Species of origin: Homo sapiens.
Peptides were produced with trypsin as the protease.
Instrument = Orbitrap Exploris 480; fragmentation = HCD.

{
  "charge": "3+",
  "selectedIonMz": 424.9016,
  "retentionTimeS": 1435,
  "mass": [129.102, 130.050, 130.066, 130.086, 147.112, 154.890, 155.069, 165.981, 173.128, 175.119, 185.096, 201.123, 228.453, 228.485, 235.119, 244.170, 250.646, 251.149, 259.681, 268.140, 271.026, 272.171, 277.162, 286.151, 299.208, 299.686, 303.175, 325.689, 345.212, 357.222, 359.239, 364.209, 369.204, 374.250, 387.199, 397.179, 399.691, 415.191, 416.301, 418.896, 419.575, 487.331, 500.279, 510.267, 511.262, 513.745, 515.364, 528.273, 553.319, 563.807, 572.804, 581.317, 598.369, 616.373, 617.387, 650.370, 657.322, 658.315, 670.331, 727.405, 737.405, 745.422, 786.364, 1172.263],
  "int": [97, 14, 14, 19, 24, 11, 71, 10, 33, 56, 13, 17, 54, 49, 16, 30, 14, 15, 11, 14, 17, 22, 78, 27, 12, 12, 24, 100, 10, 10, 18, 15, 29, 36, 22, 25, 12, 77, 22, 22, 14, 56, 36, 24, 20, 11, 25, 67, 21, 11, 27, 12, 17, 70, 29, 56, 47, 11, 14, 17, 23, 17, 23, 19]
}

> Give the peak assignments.
129.102 is y1-H2O, 130.086 is y1-NH3, 147.112 is y1, 201.123 is y2-NH3, 244.170 is y4^2, 268.140 is b2-H2O, 286.151 is b2, 299.686 is y5-H2O^2, 357.222 is y3-NH3, 364.209 is y6-H2O^2, 374.250 is y3, 387.199 is a3, 397.179 is b3-H2O, 415.191 is b3, 418.896 is precursor-H2O^3, 487.331 is y4, 500.279 is a4, 510.267 is b4-H2O, 528.273 is b4, 563.807 is b9^2, 598.369 is y5-H2O, 616.373 is y5, 657.322 is b5, 727.405 is y6-H2O, 745.422 is y6, 786.364 is b6

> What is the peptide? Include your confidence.
ERELEEIRAK
Estimated confidence: 0.99